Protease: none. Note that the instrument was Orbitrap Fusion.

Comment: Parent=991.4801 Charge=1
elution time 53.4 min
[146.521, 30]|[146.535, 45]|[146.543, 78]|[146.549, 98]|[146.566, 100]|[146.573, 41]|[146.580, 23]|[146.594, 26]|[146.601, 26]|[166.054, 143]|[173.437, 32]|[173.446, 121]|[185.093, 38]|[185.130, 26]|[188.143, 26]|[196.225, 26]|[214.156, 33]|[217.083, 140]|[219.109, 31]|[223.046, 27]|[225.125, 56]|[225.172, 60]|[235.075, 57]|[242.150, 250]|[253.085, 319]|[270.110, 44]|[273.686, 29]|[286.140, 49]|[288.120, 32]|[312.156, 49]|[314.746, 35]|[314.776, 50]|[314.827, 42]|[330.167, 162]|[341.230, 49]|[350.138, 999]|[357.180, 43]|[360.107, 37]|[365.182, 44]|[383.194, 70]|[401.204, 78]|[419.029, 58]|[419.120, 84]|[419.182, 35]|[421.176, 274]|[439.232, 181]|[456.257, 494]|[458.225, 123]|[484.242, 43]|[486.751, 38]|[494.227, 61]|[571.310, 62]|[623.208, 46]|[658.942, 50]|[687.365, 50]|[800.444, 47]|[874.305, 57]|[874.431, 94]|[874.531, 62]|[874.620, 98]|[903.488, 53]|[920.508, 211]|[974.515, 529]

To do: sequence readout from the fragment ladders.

The uncharged mass of the precursor at m/z 991.4801 (1+) is 990.473 Da.

The y series goes from the C-terminus, and its starting value is water plus a proton (19.018):
y1 166.054: +147.036 = M(+15.99)
y2 253.085: +87.031 = S
y3 350.138: +97.053 = P
y4 421.176: +71.038 = A
How far from the last y ion to MH+? 570.30 = residues not identified by this step

Series: b; read from: N-terminus; start: a proton (1.007):
b2 217.083: +216.076 = possibly C + L/I, or D + T, or E + S (order not shown)
b3 330.167: +113.084 = L/I
b4 458.225: +128.058 = Q
b5 571.310: +113.085 = L/I

These singly charged ions give only part of the sequence: <gap 216.076>LQLAPSM[Oxidation]. Any L could be I.

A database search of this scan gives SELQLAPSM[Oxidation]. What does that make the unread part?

216.076 = SE (calculated 216.075)
The peptide's calculated mass is 990.469 Da.

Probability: 99%
Peak identities:
| m/z | ion |
|---|---|
| 166.054 | y1 |
| 217.083 | b2 |
| 235.075 | y2-H2O |
| 253.085 | y2 |
| 286.140 | y3-CH4SO |
| 330.167 | b3 |
| 350.138 | y3 |
| 357.180 | y4-CH4SO |
| 421.176 | y4 |
| 458.225 | b4 |
| 571.310 | b5 |